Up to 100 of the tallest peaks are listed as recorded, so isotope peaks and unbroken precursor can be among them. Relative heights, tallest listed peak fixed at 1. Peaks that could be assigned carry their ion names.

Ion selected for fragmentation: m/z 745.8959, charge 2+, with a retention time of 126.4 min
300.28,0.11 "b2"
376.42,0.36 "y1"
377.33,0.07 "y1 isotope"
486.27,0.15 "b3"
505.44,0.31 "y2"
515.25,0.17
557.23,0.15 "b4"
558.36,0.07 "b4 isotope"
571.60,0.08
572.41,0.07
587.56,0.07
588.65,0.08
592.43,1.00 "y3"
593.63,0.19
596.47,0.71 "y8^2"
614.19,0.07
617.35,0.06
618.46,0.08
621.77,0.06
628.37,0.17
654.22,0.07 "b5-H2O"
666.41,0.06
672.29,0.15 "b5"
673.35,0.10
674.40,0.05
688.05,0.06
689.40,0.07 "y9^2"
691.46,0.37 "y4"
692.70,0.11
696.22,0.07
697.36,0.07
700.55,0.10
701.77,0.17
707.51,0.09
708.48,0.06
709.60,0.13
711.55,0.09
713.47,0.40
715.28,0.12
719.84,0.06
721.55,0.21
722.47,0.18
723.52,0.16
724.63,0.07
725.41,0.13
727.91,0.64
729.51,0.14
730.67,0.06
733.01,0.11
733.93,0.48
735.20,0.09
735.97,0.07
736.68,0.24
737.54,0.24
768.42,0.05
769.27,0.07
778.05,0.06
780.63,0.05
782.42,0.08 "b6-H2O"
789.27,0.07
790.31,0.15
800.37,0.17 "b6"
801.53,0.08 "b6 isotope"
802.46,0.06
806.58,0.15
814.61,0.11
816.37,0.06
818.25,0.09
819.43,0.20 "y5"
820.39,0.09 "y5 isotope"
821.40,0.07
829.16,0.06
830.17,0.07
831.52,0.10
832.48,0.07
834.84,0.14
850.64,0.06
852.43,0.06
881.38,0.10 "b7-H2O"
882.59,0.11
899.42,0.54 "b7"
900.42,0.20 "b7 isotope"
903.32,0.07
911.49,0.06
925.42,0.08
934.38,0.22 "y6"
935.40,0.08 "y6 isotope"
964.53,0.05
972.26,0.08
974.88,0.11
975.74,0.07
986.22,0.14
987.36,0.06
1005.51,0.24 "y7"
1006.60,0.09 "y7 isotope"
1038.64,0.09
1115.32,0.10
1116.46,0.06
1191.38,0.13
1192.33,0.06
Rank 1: LWWADQVSEK[TMT6plex] (firm, 99%)
Modifications: a TMT 6/10/11-plex tag on K10
Calculated monoisotopic mass: 1489.7768 Da
Matched intensity: 40%
Measured neutral mass: 1489.777 Da
Order taken from the database: none

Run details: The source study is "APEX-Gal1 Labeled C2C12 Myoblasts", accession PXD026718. Source species: Mus musculus. Lysate methanol-precipitated, dissolved in urea, reduced with TCEP, alkylated with iodoacetamide, biotinylated proteins enriched on streptavidin beads, trypsin digested, TMT labeled and pooled; EASY PepMap RSLC C18 nanoLC on Orbitrap Fusion Tribrid. Enzyme used for proteolysis: trypsin. Instrument used: Orbitrap Fusion. Fragmentation used: CID. Fragments were measured at unit resolution, so match them within 0.5 m/z.